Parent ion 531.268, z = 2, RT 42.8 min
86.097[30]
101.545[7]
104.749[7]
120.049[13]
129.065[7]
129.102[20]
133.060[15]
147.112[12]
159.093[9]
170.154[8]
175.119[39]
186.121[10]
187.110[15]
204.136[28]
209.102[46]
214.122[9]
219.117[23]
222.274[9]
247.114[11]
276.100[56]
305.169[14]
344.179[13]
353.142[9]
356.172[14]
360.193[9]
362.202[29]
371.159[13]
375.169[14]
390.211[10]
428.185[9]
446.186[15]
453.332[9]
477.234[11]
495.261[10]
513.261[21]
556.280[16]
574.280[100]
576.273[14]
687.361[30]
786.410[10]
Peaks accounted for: y1 +K = 147.112, y2 +G = 204.136, y4 +GT = 362.202, y5 +N(deam) = 477.234, y6 +P = 574.280, y7 +L = 687.361, b2 +GA = 129.065, b3 +M(ox) = 276.100, b4 +V = 375.169, y1-H2O = 129.102, y2-H2O = 186.121, y2-NH3 = 187.110, int M(ox)VL = 360.193, imm L/I = 86.097
Candidate: GAM(ox)VLPN(deam)GTGK
P(correct): 99%
Modified residues: oxidation on M3 and deamidation on N7
Elemental formula: C44H76N12O16S
Calculated monoisotopic mass: 1060.5223 Da
Matched intensity: 50%
Cleavages seen: 8 of 10
Protein: Large ribosomal subunit protein uL1 (rplA, Q04LP6)
Residues: 61-71
Protein's organism: Streptococcus pneumoniae

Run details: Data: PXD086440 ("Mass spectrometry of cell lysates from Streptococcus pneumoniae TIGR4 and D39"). The study's record names Streptococcus pneumoniae TIGR4 and Streptococcus pneumoniae D39. Sample conditions: strain: D39; genotype: wild type; material: cell lysate; extract: size-exclusion fractions 4-5, >10 kDa, SDS-PAGE band. For digestion, trypsin was used. Instrument: Q Exactive HF; fragmentation: HCD.